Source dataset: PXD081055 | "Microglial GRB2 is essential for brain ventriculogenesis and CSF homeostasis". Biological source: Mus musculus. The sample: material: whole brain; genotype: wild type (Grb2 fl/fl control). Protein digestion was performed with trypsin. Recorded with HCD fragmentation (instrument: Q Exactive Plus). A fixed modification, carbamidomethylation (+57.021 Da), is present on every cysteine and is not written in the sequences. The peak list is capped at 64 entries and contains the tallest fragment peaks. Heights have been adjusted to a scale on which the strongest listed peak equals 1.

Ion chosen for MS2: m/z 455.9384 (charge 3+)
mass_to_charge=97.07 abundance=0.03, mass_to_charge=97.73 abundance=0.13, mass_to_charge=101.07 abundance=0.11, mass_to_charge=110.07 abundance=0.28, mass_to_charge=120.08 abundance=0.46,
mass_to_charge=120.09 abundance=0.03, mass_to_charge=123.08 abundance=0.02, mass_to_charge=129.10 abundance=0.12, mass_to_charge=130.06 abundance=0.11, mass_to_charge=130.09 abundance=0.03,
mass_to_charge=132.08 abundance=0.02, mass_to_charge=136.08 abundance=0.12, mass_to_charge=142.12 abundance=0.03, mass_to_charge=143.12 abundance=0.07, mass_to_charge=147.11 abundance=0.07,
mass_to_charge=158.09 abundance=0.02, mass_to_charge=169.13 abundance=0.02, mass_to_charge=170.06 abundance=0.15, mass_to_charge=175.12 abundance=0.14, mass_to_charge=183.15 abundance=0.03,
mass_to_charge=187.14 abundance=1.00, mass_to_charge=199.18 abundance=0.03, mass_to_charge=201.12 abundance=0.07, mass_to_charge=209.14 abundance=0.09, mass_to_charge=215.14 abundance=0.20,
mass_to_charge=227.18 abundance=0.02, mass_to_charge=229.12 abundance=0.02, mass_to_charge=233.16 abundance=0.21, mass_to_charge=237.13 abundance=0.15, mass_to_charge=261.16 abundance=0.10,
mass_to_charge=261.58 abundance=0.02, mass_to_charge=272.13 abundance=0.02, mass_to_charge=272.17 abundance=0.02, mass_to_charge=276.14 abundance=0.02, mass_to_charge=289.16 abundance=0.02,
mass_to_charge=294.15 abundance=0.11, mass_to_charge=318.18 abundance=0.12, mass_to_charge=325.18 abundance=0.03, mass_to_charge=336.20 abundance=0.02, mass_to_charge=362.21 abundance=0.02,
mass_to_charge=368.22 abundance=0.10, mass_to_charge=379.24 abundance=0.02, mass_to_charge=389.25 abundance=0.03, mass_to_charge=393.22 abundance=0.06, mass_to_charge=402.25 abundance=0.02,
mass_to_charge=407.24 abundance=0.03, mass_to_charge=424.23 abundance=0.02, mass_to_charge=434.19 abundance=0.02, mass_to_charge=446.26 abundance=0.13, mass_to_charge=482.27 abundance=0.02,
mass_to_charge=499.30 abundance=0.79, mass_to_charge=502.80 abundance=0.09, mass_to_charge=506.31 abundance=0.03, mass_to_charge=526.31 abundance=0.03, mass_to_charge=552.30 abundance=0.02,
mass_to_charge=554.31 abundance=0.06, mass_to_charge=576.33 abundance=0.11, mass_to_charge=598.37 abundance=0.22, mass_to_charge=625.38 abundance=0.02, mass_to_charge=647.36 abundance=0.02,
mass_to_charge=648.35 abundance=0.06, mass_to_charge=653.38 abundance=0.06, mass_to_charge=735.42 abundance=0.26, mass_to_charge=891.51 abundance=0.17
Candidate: TLFIGVHVPLGGR
Estimated probability: 0.99
Runners-up: none
Modified residues: none; Elemental formula: C64H104N18O15; Precursor mass error: +0.4 ppm; Protein's organism: Mus musculus; Neutral mass: 1364.793 Da; Stretches of unproven order: T1-L2, G5-V6
Assignments:
mass_to_charge=97.07 abundance=0.03 id=unknown, mass_to_charge=97.73 abundance=0.13 id=unknown, mass_to_charge=101.07 abundance=0.11 id=unknown, mass_to_charge=110.07 abundance=0.28 id=imm(H), mass_to_charge=120.08 abundance=0.46 id=imm(F),
mass_to_charge=120.09 abundance=0.03 id=unknown, mass_to_charge=123.08 abundance=0.02 id=unknown, mass_to_charge=129.10 abundance=0.12 id=unknown, mass_to_charge=130.06 abundance=0.11 id=unknown, mass_to_charge=130.09 abundance=0.03 id=unknown,
mass_to_charge=132.08 abundance=0.02 id=unknown, mass_to_charge=136.08 abundance=0.12 id=unknown, mass_to_charge=142.12 abundance=0.03 id=unknown, mass_to_charge=143.12 abundance=0.07 id=unknown, mass_to_charge=147.11 abundance=0.07 id=unknown,
mass_to_charge=158.09 abundance=0.02 id=y(1)-NH3, mass_to_charge=169.13 abundance=0.02 id=unknown, mass_to_charge=170.06 abundance=0.15 id=unknown, mass_to_charge=175.12 abundance=0.14 id=y(1), mass_to_charge=183.15 abundance=0.03 id=unknown,
mass_to_charge=187.14 abundance=1.00 id=a(2), mass_to_charge=199.18 abundance=0.03 id=unknown, mass_to_charge=201.12 abundance=0.07 id=unknown, mass_to_charge=209.14 abundance=0.09 id=int VH-CO, mass_to_charge=215.14 abundance=0.20 id=b(2),
mass_to_charge=227.18 abundance=0.02 id=unknown, mass_to_charge=229.12 abundance=0.02 id=unknown, mass_to_charge=233.16 abundance=0.21 id=int LF-CO, mass_to_charge=237.13 abundance=0.15 id=int VH, mass_to_charge=261.16 abundance=0.10 id=int LF,
mass_to_charge=261.58 abundance=0.02 id=unknown, mass_to_charge=272.13 abundance=0.02 id=y(3)-NH3, mass_to_charge=272.17 abundance=0.02 id=unknown, mass_to_charge=276.14 abundance=0.02 id=unknown, mass_to_charge=289.16 abundance=0.02 id=y(3),
mass_to_charge=294.15 abundance=0.11 id=int GVH, mass_to_charge=318.18 abundance=0.12 id=int FIG, mass_to_charge=325.18 abundance=0.03 id=unknown, mass_to_charge=336.20 abundance=0.02 id=int VHV, mass_to_charge=362.21 abundance=0.02 id=b(3),
mass_to_charge=368.22 abundance=0.10 id=y(7)++, mass_to_charge=379.24 abundance=0.02 id=unknown, mass_to_charge=389.25 abundance=0.03 id=unknown, mass_to_charge=393.22 abundance=0.06 id=int GVHV, mass_to_charge=402.25 abundance=0.02 id=y(4),
mass_to_charge=407.24 abundance=0.03 id=int IGVH, mass_to_charge=424.23 abundance=0.02 id=unknown, mass_to_charge=434.19 abundance=0.02 id=unknown, mass_to_charge=446.26 abundance=0.13 id=y(9)++, mass_to_charge=482.27 abundance=0.02 id=y(5)-NH3,
mass_to_charge=499.30 abundance=0.79 id=y(5), mass_to_charge=502.80 abundance=0.09 id=y(10)++, mass_to_charge=506.31 abundance=0.03 id=unknown, mass_to_charge=526.31 abundance=0.03 id=unknown, mass_to_charge=552.30 abundance=0.02 id=unknown,
mass_to_charge=554.31 abundance=0.06 id=unknown, mass_to_charge=576.33 abundance=0.11 id=y(11)++, mass_to_charge=598.37 abundance=0.22 id=y(6), mass_to_charge=625.38 abundance=0.02 id=unknown, mass_to_charge=647.36 abundance=0.02 id=unknown,
mass_to_charge=648.35 abundance=0.06 id=unknown, mass_to_charge=653.38 abundance=0.06 id=unknown, mass_to_charge=735.42 abundance=0.26 id=y(7), mass_to_charge=891.51 abundance=0.17 id=y(9)